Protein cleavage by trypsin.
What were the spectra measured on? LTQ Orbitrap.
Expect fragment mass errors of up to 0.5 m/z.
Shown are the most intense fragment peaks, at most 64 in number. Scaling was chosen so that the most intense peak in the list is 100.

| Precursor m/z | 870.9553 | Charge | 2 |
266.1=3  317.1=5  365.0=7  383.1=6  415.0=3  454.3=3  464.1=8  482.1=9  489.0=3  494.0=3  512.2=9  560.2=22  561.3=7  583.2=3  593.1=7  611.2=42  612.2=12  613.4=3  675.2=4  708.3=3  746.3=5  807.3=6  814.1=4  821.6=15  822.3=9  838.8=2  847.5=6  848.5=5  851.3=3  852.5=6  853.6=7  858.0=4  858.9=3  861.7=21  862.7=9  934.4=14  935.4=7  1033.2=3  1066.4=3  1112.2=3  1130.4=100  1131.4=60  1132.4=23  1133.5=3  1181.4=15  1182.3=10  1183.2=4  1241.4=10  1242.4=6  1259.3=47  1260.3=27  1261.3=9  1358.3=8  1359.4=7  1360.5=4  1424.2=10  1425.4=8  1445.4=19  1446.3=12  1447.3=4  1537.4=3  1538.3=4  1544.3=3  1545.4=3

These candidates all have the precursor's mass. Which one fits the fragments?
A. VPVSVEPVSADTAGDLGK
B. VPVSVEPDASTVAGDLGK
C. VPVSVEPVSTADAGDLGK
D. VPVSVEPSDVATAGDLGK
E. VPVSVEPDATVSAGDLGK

C
Matched b and y ion counts: 18 for A, 16 for B, 21 for C, 15 for D and 17 for E.

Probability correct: 0.99
Peak labels: 317.1 = y(3), 365.0 = b(4)-H2O, 383.1 = b(4), 454.3 = a(5), 464.1 = b(5)-H2O, 482.1 = b(5), 489.0 = y(5), 560.2 = y(6), 561.3 = y(6) M+1, 583.2 = a(6), 593.1 = b(6)-H2O, 611.2 = b(6), 612.2 = b(6) M+1, 675.2 = y(7), 708.3 = b(7), 746.3 = y(8), 807.3 = b(8), 821.6 = y(17)(2+), 861.7 = precursor-H2O(2+), 934.4 = y(10), 935.4 = y(10) M+1, 1033.2 = y(11), 1066.4 = b(11), 1130.4 = y(12), 1131.4 = y(12) M+1, 1181.4 = b(12), 1182.3 = b(12) M+1, 1241.4 = y(13)-H2O, 1259.3 = y(13), 1260.3 = y(13) M+1, 1358.3 = y(14), 1359.4 = y(14) M+1, 1445.4 = y(15), 1446.3 = y(15) M+1, 1537.4 = b(16), 1538.3 = b(16) M+1